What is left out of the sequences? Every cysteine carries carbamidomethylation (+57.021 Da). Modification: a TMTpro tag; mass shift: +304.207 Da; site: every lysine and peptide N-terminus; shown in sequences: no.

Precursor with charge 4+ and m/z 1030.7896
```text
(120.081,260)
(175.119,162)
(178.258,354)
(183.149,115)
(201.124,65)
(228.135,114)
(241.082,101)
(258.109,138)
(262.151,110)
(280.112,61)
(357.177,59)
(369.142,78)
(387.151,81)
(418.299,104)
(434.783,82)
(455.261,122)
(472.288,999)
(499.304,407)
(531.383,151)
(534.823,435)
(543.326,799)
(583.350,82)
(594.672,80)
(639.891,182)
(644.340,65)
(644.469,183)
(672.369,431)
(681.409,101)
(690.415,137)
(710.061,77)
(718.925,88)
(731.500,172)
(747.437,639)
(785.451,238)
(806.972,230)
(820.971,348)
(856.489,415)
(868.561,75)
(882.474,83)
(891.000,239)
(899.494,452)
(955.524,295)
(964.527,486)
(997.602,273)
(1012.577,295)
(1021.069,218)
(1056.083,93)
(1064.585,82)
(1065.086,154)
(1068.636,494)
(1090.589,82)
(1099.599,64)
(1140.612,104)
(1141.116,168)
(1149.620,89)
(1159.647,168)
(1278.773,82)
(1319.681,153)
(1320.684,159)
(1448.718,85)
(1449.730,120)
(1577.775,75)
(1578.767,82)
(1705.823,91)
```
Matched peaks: 175.12 is y1, 262.15 is y2, 472.29 is y4, 543.33 is y5, 672.37 is y6, 785.45 is y7, 899.49 is y8, 1012.58 is y9, 1159.65 is y10, 1319.68 is y11, 1448.72 is y12, 1577.78 is y13, 1705.82 is y14, 418.30 is b1, 531.38 is b2, 644.47 is b3, 731.50 is b4, 868.56 is b5, 434.78 is b5²⁺, 997.60 is b6, 499.30 is b6²⁺, 1068.64 is b7, 534.82 is b7²⁺, 583.35 is b8²⁺, 1278.77 is b9, 639.89 is b9²⁺, 690.42 is b10²⁺, 718.93 is b11²⁺, 747.44 is b12²⁺, 820.97 is b13²⁺, 856.49 is b14²⁺, 964.53 is b16²⁺, 1021.07 is b17²⁺, 1064.59 is b18²⁺, 455.26 is y4-NH3, 228.14 is y4-NH3²⁺, 882.47 is y8-NH3, 681.41 is b10-H2O²⁺, 891.00 is b15-H2O²⁺, 955.52 is b16-H2O²⁺, 1149.62 is b20-H2O²⁺, 201.12 is internal-IS, 258.11 is internal-QE, 357.18 is internal-VQE, 369.14 is internal-QEE-H2O, 387.15 is internal-QEE, 120.08 is imm(F), 1065.09 is b18²⁺ iso1, 1320.68 is y11 iso1, 1449.73 is y12 iso1, 1578.77 is y13 iso1
Possible identities:
* LLISHEAPLTGGFASEISSTVQEECFLNLEAPISR (very strong, 99%)
Modified residues: only the fixed ones | Monoisotopic mass: 4119.1159 Da | Intensity explained: 88% | From protein: 2-oxoisovalerate dehydrogenase subunit beta, mitochondrial (Bckdhb, Q6P3A8)

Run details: The material is from Mus musculus. Digestion: trypsin. Peptides were fragmented with HCD and the spectra were recorded on Orbitrap Fusion Lumos.